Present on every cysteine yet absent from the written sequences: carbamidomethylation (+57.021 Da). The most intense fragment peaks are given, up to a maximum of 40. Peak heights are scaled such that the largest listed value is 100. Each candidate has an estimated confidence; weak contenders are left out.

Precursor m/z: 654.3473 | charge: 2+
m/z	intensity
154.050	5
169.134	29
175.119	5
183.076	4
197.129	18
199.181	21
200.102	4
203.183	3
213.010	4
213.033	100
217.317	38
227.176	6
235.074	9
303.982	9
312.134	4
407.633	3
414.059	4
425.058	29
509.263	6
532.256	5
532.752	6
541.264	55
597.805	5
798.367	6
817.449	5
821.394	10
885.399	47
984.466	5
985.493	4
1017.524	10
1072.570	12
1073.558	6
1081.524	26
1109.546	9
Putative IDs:
1. ILPVSSTM[+15.9949]SQTK | 90%
Molecular formula: C55H98N14O20S | Intensity explained: 41% | Cleavages seen: 5 of 11 | From protein: Pyruvate kinase PKM isoform X1 (pkma, A0AC58HSQ6) | Residues: 17-28 | Protein's organism: Danio rerio | Observed mass: 1306.680 Da
Assignments:
ion	m/z
a2	199.181
b2	227.176
y10-64(2+)	509.263
y10-18(2+)	532.256
y10-17(2+)	532.752
y10(2+)	541.264
y11(2+)	597.805
y7	798.367
y8-64	821.394
y8	885.399
y9	984.466
y10-64	1017.524
y10	1081.524

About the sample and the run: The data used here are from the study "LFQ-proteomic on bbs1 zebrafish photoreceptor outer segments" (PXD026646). Sample from Danio rerio. Conditions of this sample: material: photoreceptor outer segments (retina); genotype: wild type sibling; time: adult, 5 months; extract: sucrose gradient enriched outer segments. Peptides were produced with trypsin as the protease. Instrument and fragmentation method: Q Exactive HF, HCD.